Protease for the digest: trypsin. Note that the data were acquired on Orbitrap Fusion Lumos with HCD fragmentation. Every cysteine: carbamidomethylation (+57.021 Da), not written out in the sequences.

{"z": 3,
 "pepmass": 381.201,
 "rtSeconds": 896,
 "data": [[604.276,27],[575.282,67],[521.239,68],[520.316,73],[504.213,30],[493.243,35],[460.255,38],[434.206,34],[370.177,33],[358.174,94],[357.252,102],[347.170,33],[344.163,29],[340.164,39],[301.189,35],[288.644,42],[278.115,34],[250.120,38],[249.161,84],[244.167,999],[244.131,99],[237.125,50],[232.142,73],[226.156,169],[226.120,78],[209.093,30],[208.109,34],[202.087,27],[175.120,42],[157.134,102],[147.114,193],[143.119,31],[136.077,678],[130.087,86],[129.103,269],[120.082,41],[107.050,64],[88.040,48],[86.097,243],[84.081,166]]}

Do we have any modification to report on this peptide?
None to report.

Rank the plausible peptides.
- DKNYTYIPK [confident, 99%]

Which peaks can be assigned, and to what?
{"imm K-NH3": 84.08, "imm L/I": 86.10, "a(1)": 88.04, "y(1)-H2O": 129.10, "y(1)-NH3": 130.09, "imm Y": 136.08, "y(1)": 147.11, "b(2)-H2O": 226.12, "y(2)-H2O": 226.16, "b(2)": 244.13, "y(2)": 244.17, "NY-CO internal": 250.12, "NY internal": 278.12, "b(3)-H2O": 340.16, "y(3)": 357.25, "b(3)": 358.17, "a(4)": 493.24, "b(4)-NH3": 504.21, "y(4)": 520.32, "b(4)": 521.24, "b(5)-H2O": 604.28}

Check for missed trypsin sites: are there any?
n = 1; after K2.

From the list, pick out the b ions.
b2, b3 and b4.

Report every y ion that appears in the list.
y1, y2, y3 and y4.

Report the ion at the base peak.
m/z 244.167 represents y(2), namely the last 2 residues (PK), charge 1+.